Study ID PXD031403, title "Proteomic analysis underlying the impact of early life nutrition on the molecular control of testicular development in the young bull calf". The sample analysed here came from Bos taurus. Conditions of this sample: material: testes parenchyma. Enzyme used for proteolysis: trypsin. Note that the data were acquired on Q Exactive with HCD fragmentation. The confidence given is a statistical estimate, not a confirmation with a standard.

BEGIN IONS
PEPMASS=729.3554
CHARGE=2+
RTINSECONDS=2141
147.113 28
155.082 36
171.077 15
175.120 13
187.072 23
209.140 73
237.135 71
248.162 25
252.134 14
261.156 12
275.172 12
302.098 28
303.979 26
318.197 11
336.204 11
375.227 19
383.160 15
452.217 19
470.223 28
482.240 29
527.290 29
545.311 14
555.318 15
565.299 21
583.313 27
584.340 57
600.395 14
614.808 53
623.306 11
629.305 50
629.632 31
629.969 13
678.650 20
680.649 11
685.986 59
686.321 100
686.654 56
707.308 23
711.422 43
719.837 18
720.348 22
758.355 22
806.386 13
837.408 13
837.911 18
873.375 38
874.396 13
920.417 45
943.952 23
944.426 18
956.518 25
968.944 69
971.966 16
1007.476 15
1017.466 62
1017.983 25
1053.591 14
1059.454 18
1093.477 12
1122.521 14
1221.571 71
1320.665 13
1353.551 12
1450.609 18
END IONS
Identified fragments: 147.113 y1 | 209.140 a2 | 237.135 b2 | 248.162 y2 | 318.197 b3-H2O | 336.204 b3 | 720.348 parent-H2O++ | 1007.476 y9 | 1093.477 b10-H2O | 1122.521 y10 | 1221.571 y11 | 1320.665 y12
Peptide matches: {"HVVDNSGEWSVTK": "confident, 99%"}
Modified residues: none | Calculated monoisotopic mass: 1456.6947 Da | Precursor mass error: +1.1 ppm | Share of listed intensity explained: 21% | Bonds covered: 6 of 12 | Organism: Bos taurus | Observed mass: 1456.696 Da | Order taken from the database: N5-V11